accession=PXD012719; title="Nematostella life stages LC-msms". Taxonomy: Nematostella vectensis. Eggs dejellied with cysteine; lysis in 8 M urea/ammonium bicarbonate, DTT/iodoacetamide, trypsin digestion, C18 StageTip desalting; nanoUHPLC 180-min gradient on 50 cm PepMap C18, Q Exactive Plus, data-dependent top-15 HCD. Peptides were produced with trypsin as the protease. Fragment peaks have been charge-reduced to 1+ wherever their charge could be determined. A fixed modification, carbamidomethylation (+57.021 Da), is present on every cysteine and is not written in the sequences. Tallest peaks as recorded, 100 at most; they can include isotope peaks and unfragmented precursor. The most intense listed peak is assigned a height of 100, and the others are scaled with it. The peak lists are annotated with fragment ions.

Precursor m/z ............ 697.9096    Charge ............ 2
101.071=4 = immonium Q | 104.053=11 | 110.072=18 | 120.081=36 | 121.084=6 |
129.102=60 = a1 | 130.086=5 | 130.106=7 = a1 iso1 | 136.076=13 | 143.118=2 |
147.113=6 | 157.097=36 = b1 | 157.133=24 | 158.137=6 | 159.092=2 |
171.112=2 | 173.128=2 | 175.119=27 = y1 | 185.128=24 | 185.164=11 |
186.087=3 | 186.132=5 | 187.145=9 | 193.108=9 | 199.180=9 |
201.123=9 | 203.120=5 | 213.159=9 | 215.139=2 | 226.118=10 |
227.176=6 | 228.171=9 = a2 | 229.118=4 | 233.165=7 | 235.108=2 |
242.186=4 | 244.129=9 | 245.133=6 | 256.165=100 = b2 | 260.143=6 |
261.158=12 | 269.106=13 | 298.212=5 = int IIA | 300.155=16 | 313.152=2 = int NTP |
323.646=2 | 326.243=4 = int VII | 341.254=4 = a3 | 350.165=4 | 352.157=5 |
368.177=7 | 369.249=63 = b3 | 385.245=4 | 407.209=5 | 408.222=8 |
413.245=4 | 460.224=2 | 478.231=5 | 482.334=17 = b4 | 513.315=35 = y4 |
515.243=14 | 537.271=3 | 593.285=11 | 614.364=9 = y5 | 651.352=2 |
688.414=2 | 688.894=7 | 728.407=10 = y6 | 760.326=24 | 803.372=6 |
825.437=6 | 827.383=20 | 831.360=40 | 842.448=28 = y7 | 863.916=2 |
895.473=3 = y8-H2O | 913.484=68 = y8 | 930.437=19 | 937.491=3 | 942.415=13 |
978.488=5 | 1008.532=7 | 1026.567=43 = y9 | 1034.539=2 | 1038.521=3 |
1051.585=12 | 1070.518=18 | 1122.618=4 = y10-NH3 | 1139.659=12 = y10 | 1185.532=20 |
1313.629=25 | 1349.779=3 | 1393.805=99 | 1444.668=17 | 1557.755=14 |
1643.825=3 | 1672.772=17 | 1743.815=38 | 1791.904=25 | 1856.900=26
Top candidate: [+43.0058]-LVIIANNTPQLR (good, 90%)
Mods: carbamylation on the N-terminus
Molecular formula: C61H107N19O18
Precursor error: +0.4 ppm
Matched intensity: 39%
Source protein: Large ribosomal subunit protein eL30 (NEMVEDRAFT_v1g180772, A7RQD8)
Species: Nematostella vectensis
Precursor neutral mass: 1393.805 Da